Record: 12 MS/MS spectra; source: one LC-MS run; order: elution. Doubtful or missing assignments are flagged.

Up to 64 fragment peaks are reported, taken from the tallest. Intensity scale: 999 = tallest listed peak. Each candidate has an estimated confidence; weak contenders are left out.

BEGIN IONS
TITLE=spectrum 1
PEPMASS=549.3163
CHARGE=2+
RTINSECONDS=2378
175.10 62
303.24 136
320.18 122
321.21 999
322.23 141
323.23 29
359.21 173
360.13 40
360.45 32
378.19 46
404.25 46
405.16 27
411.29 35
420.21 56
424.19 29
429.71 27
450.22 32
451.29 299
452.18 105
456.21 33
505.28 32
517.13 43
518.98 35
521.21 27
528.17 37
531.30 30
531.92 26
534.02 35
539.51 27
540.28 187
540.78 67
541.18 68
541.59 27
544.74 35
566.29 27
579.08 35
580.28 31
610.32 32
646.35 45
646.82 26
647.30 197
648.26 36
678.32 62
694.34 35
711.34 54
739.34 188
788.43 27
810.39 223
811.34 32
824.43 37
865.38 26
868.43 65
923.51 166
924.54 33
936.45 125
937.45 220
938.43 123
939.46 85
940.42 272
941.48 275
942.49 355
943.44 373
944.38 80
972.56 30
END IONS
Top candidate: [+304.2071]-DVAGYLR (toss-up); alternatively [+304.2071]-FSAEALR (long shot)
More than one sequence is compatible with the scan.
Measured neutral mass: 1096.618 Da
Matched peaks, assuming the first: 175.10 (y1), 451.29 (y3), 678.32 (y6), 420.21 (b1), 647.30 (b4), 810.39 (b5), 923.51 (b6), 540.28 (parent-H2O^2+), 452.18 (y3 isotope), 648.26 (b4 isotope), 811.34 (b5 isotope), 924.54 (b6 isotope)

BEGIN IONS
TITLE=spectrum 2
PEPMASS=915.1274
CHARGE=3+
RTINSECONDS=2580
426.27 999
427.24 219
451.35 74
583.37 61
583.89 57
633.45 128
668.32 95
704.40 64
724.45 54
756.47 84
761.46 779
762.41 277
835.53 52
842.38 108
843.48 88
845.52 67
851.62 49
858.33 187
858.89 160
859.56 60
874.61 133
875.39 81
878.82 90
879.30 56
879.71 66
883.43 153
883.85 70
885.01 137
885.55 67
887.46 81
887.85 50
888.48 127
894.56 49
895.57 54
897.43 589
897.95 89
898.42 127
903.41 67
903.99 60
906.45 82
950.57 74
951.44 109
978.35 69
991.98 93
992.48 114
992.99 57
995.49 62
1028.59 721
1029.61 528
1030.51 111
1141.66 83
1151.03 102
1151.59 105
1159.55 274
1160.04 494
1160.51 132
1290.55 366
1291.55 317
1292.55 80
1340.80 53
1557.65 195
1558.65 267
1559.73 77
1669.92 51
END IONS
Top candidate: [+304.2071]-SLQQPGLPSQSC[+57.0215]SVQSSGGQPPGR (very likely)
PTMs: a TMTpro tag on the N-terminus and carbamidomethylation on C12
Formula: C107[13C]7H188N34[15N]2O40S
Source protein: CREB-regulated transcription coactivator 2 (CRTC2, Q53ET0)
Measured neutral mass: 2742.360 Da
Matched peaks: 426.27 (y4), 668.32 (y7), 842.38 (y9), 858.33 (y17^2+), 991.98 (y20^2+), 633.45 (b3), 761.46 (b4), 1028.59 (b7), 1340.80 (b10), 887.46 (b14^2+), 951.44 (b15^2+), 995.49 (b16^2+), 1160.04 (b20^2+), 897.43 (b6-H2O), 1151.03 (b20-H2O^2+ or b20-NH3^2+), 427.24 (y4 isotope), 762.41 (b4 isotope), 1029.61 (b7 isotope)

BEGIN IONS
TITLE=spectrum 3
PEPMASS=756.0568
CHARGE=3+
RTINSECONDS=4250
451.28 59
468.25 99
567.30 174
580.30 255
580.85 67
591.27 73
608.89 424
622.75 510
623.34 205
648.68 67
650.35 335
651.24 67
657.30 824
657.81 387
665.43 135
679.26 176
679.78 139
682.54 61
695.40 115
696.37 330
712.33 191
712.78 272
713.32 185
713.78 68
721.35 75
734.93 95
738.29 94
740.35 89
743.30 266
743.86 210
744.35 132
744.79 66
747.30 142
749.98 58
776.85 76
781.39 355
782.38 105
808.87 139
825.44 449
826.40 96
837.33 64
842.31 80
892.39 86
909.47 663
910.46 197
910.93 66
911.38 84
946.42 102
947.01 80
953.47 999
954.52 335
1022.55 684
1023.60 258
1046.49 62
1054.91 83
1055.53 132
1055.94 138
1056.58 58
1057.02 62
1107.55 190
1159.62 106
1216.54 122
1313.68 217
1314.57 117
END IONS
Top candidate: [+304.2071]-YVEEQPGHLQMGFASIR (near certain)
PTMs: a TMTpro tag on the N-terminus
Formula: C95[13C]7H157N25[15N]2O29S
Source protein: MICOS complex subunit MIC27 (APOOL, Q6UXV4)
Measured neutral mass: 2265.149 Da
Matched peaks: 650.35 (y6), 781.39 (y7), 909.47 (y8), 1022.55 (y9), 1159.62 (y10), 580.30 (y10^2+), 1216.54 (y11), 608.89 (y11^2+), 1313.68 (y12), 657.30 (y12^2+), 721.35 (y13^2+), 468.25 (b1), 567.30 (b2), 696.37 (b3), 825.44 (b4), 953.47 (b5), 1107.55 (b7), 622.75 (b8^2+), 679.26 (b9^2+), 743.30 (b10^2+), 808.87 (b11^2+), 837.33 (b12^2+), 910.93 (b13^2+), 946.42 (b14^2+), 1046.49 (b16^2+), 892.39 (y8-NH3), 712.33 (y13-H2O^2+), 776.85 (y14-H2O^2+), 651.24 (y6 isotope), 782.38 (y7 isotope), 826.40 (b4 isotope), 910.46 (y8 isotope), 954.52 (b5 isotope), 1023.60 (y9 isotope), 1314.57 (y12 isotope)

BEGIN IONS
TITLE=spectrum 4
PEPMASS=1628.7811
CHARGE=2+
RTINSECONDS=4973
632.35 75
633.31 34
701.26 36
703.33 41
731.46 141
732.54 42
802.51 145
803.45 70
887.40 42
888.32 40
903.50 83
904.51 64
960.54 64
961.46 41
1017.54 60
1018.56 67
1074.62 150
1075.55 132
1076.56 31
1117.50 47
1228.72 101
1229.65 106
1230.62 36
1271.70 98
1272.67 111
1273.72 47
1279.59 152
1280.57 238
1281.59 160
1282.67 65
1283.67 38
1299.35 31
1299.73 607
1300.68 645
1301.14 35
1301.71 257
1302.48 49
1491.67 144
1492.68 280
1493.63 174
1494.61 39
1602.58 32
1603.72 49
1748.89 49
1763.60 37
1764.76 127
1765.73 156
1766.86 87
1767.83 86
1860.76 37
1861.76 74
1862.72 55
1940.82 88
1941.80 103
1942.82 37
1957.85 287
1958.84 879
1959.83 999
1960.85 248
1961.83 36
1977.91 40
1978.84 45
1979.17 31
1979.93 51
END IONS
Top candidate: [+304.2071]-QAQVATGGGPGAPPGSQPDYSAAWAEYYR (near certain)
PTMs: a TMTpro tag on the N-terminus
Formula: C139[13C]7H211N37[15N]2O46
Source protein: Far upstream element-binding protein 2 (KHSRP, Q92945)
Measured neutral mass: 3255.548 Da
Matched peaks: 701.26 (y5), 887.40 (y6), 1279.59 (y10), 1491.67 (y12), 1860.76 (y16), 1957.85 (y17), 632.35 (b3), 731.46 (b4), 802.51 (b5), 903.50 (b6), 960.54 (b7), 1017.54 (b8), 1074.62 (b9), 1228.72 (b11), 1299.73 (b12), 1977.91 (b19), 1940.82 (y17-NH3), 1748.89 (b17-NH3), 1271.70 (a12), 633.31 (b3 isotope), 732.54 (b4 isotope), 803.45 (b5 isotope), 961.46 (b7 isotope), 1941.80 (y17-NH3 isotope), 1978.84 (b19 isotope)

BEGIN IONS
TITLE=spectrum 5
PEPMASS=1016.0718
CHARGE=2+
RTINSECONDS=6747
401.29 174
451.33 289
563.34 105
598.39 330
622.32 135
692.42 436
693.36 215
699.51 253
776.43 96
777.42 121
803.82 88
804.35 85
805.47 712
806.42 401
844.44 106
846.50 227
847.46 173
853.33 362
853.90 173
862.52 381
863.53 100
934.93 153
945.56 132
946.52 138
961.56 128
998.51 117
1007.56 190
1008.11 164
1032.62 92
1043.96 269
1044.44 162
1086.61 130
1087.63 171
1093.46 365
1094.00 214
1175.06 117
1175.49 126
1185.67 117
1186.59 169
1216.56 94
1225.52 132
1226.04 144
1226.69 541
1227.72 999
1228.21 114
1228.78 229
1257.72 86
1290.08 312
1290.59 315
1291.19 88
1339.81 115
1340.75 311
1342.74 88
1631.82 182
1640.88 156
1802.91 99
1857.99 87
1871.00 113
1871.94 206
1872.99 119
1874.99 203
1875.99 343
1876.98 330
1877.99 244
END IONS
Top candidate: [+304.2071]-SGNELPLAVASTADLIR (very likely)
PTMs: a TMTpro tag on the N-terminus
Formula: C82[13C]7H152N22[15N]2O29
Source protein: Ribosomal biogenesis protein LAS1L (LAS1L, Q9Y4W2)
Measured neutral mass: 2030.129 Da
Matched peaks: 401.29 (y3), 846.50 (y8), 945.56 (y9), 1226.69 (y12), 1339.81 (y13), 563.34 (b3), 692.42 (b4), 805.47 (b5), 1086.61 (b8), 1185.67 (b9), 777.42 (a5), 998.51 (b7-NH3 or y10-H2O), 693.36 (b4 isotope), 806.42 (b5 isotope)

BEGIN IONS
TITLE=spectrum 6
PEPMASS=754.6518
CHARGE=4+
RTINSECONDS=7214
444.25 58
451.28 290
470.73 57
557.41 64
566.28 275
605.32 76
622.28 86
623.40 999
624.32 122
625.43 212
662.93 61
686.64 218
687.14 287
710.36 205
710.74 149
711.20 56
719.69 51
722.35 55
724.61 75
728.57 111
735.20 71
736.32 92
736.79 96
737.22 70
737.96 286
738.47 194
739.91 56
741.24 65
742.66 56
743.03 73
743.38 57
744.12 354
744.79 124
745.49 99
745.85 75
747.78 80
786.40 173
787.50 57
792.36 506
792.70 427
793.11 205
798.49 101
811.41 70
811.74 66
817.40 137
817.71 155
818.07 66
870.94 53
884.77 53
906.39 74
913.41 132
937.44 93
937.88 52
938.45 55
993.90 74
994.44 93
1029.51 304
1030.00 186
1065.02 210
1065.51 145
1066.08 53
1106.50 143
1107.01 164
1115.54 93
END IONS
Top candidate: [+304.2071]-LVQDYGLESEVAQHLAATYGDK[+304.2071] (very likely)
PTMs: a TMTpro tag on the N-terminus and a TMTpro tag on K22
Formula: C122[13C]14H213N29[15N]4O43
Source protein: Glycerol-3-phosphate dehydrogenase, mitochondrial (GPD2, P43304)
Measured neutral mass: 3014.578 Da
Matched peaks: 451.28 (y1), 566.28 (y2), 623.40 (y3), 786.40 (y4), 444.25 (y5^2+), 1029.51 (y7), 739.91 (y11^2+), 937.44 (b14^2+), 1030.00 (b16^2+), 1065.02 (b17^2+), 1115.54 (b18^2+), 605.32 (y3-H2O), 743.38 (b4-NH3), 624.32 (y3 isotope), 787.50 (y4 isotope)

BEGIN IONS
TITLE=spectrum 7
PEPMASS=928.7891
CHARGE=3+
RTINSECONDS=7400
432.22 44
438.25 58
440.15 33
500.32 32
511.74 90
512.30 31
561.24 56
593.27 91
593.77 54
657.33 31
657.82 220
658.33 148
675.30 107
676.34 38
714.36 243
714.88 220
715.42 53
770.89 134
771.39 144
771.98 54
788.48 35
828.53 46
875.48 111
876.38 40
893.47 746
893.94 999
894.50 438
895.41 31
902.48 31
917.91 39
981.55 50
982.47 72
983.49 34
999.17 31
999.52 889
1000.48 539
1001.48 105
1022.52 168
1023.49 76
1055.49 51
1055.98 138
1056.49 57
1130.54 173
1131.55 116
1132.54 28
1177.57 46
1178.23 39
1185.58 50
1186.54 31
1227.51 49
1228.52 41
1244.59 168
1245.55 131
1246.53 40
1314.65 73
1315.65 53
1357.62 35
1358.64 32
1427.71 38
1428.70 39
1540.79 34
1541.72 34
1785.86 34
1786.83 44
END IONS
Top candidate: [+304.2071]-EQQNAFYEILNMPNLNEEQR (near certain)
PTMs: a TMTpro tag on the N-terminus
Formula: C114[13C]7H187N31[15N]2O40S
Source protein: Immunoglobulin G-binding protein A (spa, P38507)
Measured neutral mass: 2783.345 Da
Matched peaks: 432.22 (y3), 561.24 (y4), 675.30 (y5), 788.48 (y6), 902.48 (y7), 999.52 (y8), 500.32 (y8^2+), 1130.54 (y9), 1244.59 (y10), 1357.62 (y11), 875.48 (b5), 1022.52 (b6), 511.74 (b6^2+), 1185.58 (b7), 593.27 (b7^2+), 1314.65 (b8), 657.82 (b8^2+), 1427.71 (b9), 714.36 (b9^2+), 1540.79 (b10), 770.89 (b10^2+), 1785.86 (b12), 893.94 (b12^2+), 999.17 (b14^2+), 1055.98 (b15^2+), 657.33 (y5-H2O), 658.33 (y5-NH3), 981.55 (y8-H2O), 676.34 (y5 isotope), 876.38 (b5 isotope), 1000.48 (y8 isotope), 1023.49 (b6 isotope), 1131.55 (y9 isotope), 1186.54 (b7 isotope), 1245.55 (y10 isotope), 1315.65 (b8 isotope), 1358.64 (y11 isotope), 1428.70 (b9 isotope), 1541.72 (b10 isotope), 1786.83 (b12 isotope)

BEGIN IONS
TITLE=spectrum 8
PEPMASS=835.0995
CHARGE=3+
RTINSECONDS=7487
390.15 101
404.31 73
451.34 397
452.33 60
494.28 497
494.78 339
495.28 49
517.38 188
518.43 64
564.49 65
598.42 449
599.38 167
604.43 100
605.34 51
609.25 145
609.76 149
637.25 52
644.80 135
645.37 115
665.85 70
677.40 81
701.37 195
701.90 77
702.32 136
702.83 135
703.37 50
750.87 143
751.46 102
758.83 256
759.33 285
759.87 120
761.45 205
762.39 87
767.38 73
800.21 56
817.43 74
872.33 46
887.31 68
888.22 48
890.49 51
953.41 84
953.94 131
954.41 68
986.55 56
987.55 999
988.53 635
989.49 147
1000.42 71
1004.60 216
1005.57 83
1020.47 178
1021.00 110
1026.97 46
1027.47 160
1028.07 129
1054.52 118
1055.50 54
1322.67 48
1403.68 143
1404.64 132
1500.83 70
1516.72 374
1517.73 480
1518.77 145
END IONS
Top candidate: [+304.2071]-VISYGDDYADLPEYFK[+304.2071] (near certain)
PTMs: a TMTpro tag on the N-terminus and a TMTpro tag on K16
Formula: C105[13C]14H173N19[15N]4O35
Source protein: Protein FAM118B (FAM118B, Q9BPY3)
Measured neutral mass: 2502.277 Da
Matched peaks: 451.34 (y1), 598.42 (y2), 761.45 (y3), 890.49 (y4), 987.55 (y5), 494.28 (y5^2+), 404.31 (b1), 517.38 (b2), 604.43 (b3), 767.38 (b4), 1054.52 (b7), 609.76 (b8^2+), 644.80 (b9^2+), 1403.68 (b10), 702.83 (b10^2+), 1516.72 (b11), 759.33 (b11^2+), 953.94 (b14^2+), 1027.47 (b15^2+), 452.33 (y1 isotope), 518.43 (b2 isotope), 599.38 (y2 isotope), 605.34 (b3 isotope), 762.39 (y3 isotope), 988.53 (y5 isotope), 1055.50 (b7 isotope), 1404.64 (b10 isotope)

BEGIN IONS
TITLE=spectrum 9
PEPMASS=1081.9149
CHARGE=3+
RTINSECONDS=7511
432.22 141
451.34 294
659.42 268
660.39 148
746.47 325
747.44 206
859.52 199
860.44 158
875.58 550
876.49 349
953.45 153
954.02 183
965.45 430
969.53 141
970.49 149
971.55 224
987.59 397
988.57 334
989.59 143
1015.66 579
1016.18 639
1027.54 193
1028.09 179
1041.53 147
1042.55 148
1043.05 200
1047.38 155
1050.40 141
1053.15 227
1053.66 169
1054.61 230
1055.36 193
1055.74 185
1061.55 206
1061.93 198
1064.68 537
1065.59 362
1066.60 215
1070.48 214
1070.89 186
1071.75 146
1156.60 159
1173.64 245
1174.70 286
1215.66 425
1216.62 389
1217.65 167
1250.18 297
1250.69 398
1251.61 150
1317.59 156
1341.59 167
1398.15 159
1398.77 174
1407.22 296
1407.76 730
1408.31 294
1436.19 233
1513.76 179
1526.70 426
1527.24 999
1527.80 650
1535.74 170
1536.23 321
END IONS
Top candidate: [+304.2071]-LLQSEPENPSLQETSLSVQLSNLGTVR (very likely)
PTMs: a TMTpro tag on the N-terminus
Formula: C133[13C]7H236N36[15N]2O49
Source protein: Breast cancer type 1 susceptibility protein (BRCA1, P38398)
Measured neutral mass: 3242.723 Da
Matched peaks: 432.22 (y4), 859.52 (y8), 987.59 (y9), 1173.64 (y11), 875.58 (b5), 1215.66 (b8), 969.53 (y9-H2O), 659.42 (y6 or b3), 746.47 (y7 or b4), 970.49 (b15-H2O^2+ or y9-NH3), 876.49 (b5 isotope), 1216.62 (b8 isotope)

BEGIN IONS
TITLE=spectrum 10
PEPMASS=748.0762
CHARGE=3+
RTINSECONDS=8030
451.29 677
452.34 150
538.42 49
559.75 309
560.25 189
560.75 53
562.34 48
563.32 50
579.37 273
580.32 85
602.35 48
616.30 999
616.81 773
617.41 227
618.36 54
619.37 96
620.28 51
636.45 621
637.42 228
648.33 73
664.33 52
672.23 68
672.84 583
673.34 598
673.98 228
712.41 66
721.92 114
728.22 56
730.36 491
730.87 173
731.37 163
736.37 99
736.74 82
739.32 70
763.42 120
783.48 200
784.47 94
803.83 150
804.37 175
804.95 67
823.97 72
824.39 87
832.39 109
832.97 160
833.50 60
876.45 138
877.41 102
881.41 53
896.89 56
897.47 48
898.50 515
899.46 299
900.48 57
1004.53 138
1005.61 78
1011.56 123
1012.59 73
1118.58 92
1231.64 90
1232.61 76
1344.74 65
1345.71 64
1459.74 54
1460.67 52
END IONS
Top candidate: [+304.2071]-DDLDLQNLIDFGQK[+304.2071] (near certain)
PTMs: a TMTpro tag on the N-terminus and a TMTpro tag on K14
Formula: C87[13C]14H162N20[15N]4O32
Source protein: Tetraspanin-33 (TSPAN33, Q86UF1)
Measured neutral mass: 2241.207 Da
Matched peaks: 451.29 (y1), 579.37 (y2), 636.45 (y3), 783.48 (y4), 898.50 (y5), 1011.56 (y6), 563.32 (y7^2+), 648.33 (b3), 763.42 (b4), 876.45 (b5), 1004.53 (b6), 1118.58 (b7), 559.75 (b7^2+), 1231.64 (b8), 616.30 (b8^2+), 1344.74 (b9), 673.34 (b9^2+), 1459.74 (b10), 730.36 (b10^2+), 804.37 (b11^2+), 832.39 (b12^2+), 562.34 (y2-NH3), 619.37 (y3-NH3), 881.41 (y5-NH3), 452.34 (y1 isotope), 580.32 (y2 isotope), 637.42 (y3 isotope), 784.47 (y4 isotope), 899.46 (y5 isotope), 1005.61 (b6 isotope), 1012.59 (y6 isotope), 1232.61 (b8 isotope), 1345.71 (b9 isotope), 1460.67 (b10 isotope)

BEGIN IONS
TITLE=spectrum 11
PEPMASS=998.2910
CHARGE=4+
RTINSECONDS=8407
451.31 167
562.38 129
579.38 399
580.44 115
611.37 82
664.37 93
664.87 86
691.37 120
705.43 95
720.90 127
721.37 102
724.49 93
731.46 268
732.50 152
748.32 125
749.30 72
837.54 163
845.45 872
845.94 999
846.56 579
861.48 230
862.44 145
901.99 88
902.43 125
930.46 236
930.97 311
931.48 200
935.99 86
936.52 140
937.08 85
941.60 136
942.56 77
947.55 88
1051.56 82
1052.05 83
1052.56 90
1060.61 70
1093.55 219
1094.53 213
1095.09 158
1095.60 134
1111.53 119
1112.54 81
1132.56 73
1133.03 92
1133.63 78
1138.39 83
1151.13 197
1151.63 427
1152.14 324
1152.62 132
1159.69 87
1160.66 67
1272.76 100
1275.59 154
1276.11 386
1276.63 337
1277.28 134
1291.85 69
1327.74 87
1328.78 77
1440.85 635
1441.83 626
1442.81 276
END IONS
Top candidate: [+304.2071]-LQGQPISADLLPSTYIEGLPQGPTTAEETVQK[+304.2071] (very likely)
PTMs: a TMTpro tag on the N-terminus and a TMTpro tag on K32
Formula: C165[13C]14H291N39[15N]4O58
Source protein: DNA polymerase eta (POLH, Q9Y253)
Measured neutral mass: 3989.135 Da
Matched peaks: 451.31 (y1), 579.38 (y2), 845.94 (y13^2+), 901.99 (y14^2+), 930.97 (y15^2+), 1052.05 (y17^2+), 1133.03 (y18^2+), 1276.11 (y21^2+), 731.46 (b4), 941.60 (b6), 1327.74 (b10), 1440.85 (b11), 1095.09 (b18^2+), 1151.63 (b19^2+), 562.38 (y2-NH3), 580.44 (y2 isotope), 732.50 (b4 isotope), 942.56 (b6 isotope), 1328.78 (b10 isotope)

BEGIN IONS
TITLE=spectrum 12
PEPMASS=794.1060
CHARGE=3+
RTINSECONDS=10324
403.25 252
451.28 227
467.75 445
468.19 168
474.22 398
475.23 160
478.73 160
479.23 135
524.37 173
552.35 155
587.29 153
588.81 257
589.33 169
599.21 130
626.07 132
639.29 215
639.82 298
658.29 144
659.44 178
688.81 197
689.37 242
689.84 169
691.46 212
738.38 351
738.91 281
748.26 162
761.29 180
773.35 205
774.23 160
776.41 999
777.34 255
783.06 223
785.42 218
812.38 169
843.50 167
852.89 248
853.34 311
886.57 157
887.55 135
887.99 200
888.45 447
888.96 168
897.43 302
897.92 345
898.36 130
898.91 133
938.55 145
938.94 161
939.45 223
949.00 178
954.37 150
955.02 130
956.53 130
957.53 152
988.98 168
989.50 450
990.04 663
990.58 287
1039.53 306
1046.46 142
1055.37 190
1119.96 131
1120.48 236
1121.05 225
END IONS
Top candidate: [+304.2071]-AVAPSIIFFDELDALAVER (very likely)
PTMs: a TMTpro tag on the N-terminus
Formula: C104[13C]7H175N23[15N]2O32
Source protein: ATPase family gene 2 protein homolog A (AFG2A, Q8NB90)
Measured neutral mass: 2379.296 Da
Matched peaks: 403.25 (y3), 474.22 (y4), 587.29 (y5), 658.29 (y6), 773.35 (y7), 886.57 (y8), 639.29 (y11^2+), 843.50 (b6), 956.53 (b7), 626.07 (b9^2+), 748.26 (b11^2+), 897.92 (b14^2+), 954.37 (b15^2+), 990.04 (b16^2+), 1039.53 (b17^2+), 938.55 (b7-H2O), 888.45 (b14-H2O^2+)

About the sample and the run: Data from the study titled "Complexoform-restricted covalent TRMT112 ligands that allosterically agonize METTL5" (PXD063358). Material from Homo sapiens was analysed. Recorded for this sample: strain: Ramos; material: cells; extract: streptavidin enrichment of probe-labelled proteins (protein-directed ABPP); method: TMT multiplex, MS3, Orbitrap; multiplexed conditions: DMSO or competitors FWG-1A, FWG-1B, FWG-2A, FWG-2B (50 µM, 3 h) followed by alkyne probes FWG-3A, FWG-3B, FWG-4A, FWG-4B (10 µM, 1 h); fraction: 07. Enzyme: trypsin. Fragmentation was carried out by CID. Fragment m/z values are accurate only to about 0.5.